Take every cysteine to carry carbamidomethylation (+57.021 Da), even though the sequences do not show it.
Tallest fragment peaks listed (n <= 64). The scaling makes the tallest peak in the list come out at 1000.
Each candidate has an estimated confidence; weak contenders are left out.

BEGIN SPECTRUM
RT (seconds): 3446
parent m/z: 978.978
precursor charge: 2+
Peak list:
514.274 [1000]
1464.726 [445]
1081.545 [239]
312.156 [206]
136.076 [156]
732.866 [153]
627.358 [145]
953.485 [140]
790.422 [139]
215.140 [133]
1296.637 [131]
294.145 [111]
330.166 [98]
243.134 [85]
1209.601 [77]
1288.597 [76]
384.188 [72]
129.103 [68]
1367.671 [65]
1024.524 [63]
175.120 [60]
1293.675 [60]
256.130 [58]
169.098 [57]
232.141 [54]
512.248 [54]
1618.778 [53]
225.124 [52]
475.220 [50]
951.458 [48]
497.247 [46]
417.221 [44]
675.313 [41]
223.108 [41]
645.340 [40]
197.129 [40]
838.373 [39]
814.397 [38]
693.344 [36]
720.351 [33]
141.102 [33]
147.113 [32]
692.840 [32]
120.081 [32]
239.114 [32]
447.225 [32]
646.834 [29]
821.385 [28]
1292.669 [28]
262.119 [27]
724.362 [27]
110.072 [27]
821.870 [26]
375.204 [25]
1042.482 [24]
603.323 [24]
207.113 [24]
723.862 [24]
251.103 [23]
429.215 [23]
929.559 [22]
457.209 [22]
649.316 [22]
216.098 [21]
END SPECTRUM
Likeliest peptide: Q(deam)ISYPASQGAYYIPGQGR
Confidence in the match: secure
Intensity explained: 78%; Bonds covered: 15 of 17; Taxon: Homo sapiens; Precursor neutral mass: 1955.941 Da
Fragment matches:
- 175.120: y1
- 232.141: y2
- 417.221: y4
- 514.274: y5
- 627.358: y6
- 790.422: y7
- 953.485: y8
- 1024.524: y9
- 1081.545: y10
- 1209.601: y11
- 1296.637: y12
- 1367.671: y13
- 1464.726: y14
- 732.866: y14^2+
- 814.397: y15^2+
- 243.134: b2
- 330.166: b3
- 497.247: y5-NH3
- 723.862: y14-H2O^2+
- 225.124: b2-H2O
- 312.156: b3-H2O
- 475.220: b4-H2O
- 215.140: a2
- 141.102: internal-PA-CO
- 169.098: internal-PA
- 216.098: internal-SQ
- 223.108: internal-SY-CO
- 251.103: internal-SY
- 256.130: internal-PAS
- 384.188: internal-PASQ
- 512.248: internal-PASQGA
- 136.076: imm. Y
- 724.362: y14-H2O^2+ iso1

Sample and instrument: Material from Homo sapiens was analysed. The sample: material: bladder tissue; method: LC-MS/MS, Q Exactive HF. MS2 fragmentation method: HCD.